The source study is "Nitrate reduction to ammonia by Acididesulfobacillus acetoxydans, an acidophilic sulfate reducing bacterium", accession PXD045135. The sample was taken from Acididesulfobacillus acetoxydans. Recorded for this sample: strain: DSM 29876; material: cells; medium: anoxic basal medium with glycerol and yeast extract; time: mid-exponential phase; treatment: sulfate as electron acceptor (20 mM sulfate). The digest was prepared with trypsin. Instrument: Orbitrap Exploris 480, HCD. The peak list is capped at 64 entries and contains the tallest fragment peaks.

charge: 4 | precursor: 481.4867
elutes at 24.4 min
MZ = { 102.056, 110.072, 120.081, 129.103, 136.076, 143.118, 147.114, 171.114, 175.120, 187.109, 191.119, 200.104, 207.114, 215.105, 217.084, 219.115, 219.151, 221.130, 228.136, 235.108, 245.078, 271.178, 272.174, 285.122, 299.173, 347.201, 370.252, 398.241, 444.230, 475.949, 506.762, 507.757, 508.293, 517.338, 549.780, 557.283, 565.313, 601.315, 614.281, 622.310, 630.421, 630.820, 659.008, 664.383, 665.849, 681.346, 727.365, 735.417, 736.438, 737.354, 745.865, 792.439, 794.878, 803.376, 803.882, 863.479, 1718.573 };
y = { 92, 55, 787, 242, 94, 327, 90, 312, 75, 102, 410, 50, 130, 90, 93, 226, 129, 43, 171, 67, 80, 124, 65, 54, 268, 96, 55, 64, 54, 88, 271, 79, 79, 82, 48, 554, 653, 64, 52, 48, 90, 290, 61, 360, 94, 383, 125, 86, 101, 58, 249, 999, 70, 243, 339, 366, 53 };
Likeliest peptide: AFVDETFTGFDRGAHPR [near certain, 99%]
Molecular formula: C86H123N25O26; Precursor error: +5.5 ppm; Explained intensity: 41%; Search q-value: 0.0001; Protein: 2,3-bisphosphoglycerate-independent phosphoglycerate mutase (gpmI, A0A8S0X310); Residues: 284-300; Observed mass: 1921.918 Da
Peak annotations:
mz,ion
102.056,E immonium
110.072,H immonium
120.081,F immonium
175.120,y1
191.119,a2
219.115,b2
272.174,y2
347.201,y6(2+)
506.762,y9(2+)
557.283,y10(2+)
622.310,y11-NH3(2+)
630.820,y11(2+)
681.346,y12(2+)
737.354,y13-NH3(2+)
745.865,y13(2+)
803.376,y14(2+)
803.882,y14(2+) iso1
Probably co-isolated: VAGAVGFSVR (2+, m/z 481.78): b2 171.114, b3 228.136, b4 299.173, b5 398.241, y4 508.293, y5 565.313, y6 664.383, y7 735.417, y8 792.439, y9 863.479